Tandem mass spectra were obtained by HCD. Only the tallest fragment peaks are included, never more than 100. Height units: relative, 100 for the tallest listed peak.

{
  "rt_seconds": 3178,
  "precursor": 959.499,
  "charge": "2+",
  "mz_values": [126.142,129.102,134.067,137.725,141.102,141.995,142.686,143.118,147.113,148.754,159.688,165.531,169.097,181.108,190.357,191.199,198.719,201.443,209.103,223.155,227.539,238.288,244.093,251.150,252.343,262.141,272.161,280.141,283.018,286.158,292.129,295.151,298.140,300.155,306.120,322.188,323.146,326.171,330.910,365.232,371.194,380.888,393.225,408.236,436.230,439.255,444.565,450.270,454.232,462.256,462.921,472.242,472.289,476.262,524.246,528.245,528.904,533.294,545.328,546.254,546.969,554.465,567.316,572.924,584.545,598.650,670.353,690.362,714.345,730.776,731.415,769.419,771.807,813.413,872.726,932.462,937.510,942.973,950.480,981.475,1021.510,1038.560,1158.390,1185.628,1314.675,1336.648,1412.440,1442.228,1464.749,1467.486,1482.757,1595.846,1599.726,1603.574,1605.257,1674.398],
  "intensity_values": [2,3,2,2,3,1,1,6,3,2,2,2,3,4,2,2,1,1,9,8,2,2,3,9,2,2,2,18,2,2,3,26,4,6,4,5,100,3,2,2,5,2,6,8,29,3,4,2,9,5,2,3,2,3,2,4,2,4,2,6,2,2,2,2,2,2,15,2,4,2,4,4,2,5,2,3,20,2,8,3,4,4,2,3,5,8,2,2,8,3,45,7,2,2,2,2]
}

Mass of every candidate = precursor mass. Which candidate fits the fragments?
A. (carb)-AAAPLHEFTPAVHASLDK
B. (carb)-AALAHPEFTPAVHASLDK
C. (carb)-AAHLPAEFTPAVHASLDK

Chosen: C ((carb)-AAHLPAEFTPAVHASLDK).

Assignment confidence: 99%
Peak labels: 323.146 (b3), 1482.757 (y14), 436.230 (b4), 295.151 (a3), 937.510 (y9), 670.353 (y6), 209.103 (internal AH), 251.150 (internal HL), 408.236 (a4), 1464.749 (y14-H2O), 223.155 (internal HL-CO), 1595.846 (y15), 546.254 (internal PAEFT), 1314.675 (y12), 322.188 (internal AHL), 462.256 (y4), 533.294 (y5), 298.140 (internal PAE), 1038.560 (y10), 181.108 (internal AH-CO), 769.419 (y7), 147.113 (y1), 981.475 (b9), 1185.628 (y11), 141.102 (internal PA-CO), 476.262 (internal PAVHA), 169.097 (internal PA), 129.102 (y1-H2O), 262.141 (y2), 272.161 (internal ASL)